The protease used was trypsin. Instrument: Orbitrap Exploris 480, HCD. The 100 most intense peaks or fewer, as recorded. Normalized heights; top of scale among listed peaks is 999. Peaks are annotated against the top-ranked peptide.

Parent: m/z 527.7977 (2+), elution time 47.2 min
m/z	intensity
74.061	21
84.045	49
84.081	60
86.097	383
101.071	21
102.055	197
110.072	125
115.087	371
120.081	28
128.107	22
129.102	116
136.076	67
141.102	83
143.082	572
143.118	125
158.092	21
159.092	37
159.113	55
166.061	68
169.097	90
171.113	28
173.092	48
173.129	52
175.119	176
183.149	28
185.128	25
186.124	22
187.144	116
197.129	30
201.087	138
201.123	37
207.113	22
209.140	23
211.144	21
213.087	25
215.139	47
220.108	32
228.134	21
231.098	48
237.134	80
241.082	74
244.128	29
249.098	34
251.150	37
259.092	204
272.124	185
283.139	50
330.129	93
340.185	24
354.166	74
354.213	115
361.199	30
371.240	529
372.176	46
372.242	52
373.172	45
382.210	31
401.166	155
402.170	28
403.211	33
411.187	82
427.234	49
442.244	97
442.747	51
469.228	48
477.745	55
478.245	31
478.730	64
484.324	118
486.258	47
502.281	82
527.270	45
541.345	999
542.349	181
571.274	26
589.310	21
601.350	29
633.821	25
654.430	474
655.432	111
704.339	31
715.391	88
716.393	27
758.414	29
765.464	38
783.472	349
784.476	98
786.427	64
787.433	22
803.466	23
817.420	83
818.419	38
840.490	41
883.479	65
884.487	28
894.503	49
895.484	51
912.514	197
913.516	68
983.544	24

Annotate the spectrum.
175.12	y1 +R
371.24	y3 +PV
484.32	y4 +L
541.35	y5 +G
654.43	y6 +L
783.47	y7 +E
912.51	y8 +E
983.54	y9 +A
143.08	b2 +AA
272.12	b3 +E
401.17	b4 +E
571.27	b6 +LG
158.09	y1-NH3
354.21	y3-NH3
765.46	y7-H2O
894.50	y8-H2O
895.48	y8-NH3
115.09	a2
244.13	a3
373.17	a4
143.12	int LG-CO
171.11	int LG
173.09	int AE-CO
183.15	int LP-CO
197.13	int PV
201.09	int AE
211.14	int LP
231.10	int EE-CO
241.08	int EE-H2O
259.09	int EE
330.13	int AEE
354.17	int EEL-H2O
372.18	int EEL
84.05	imm E-H2O
86.10	imm L/I
102.06	imm E
372.24	y3 iso1
402.17	b4 iso1
542.35	y5 iso1
655.43	y6 iso1
784.48	y7 iso1
913.52	y8 iso1

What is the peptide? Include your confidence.
#1 AAEELGLPVR (99%)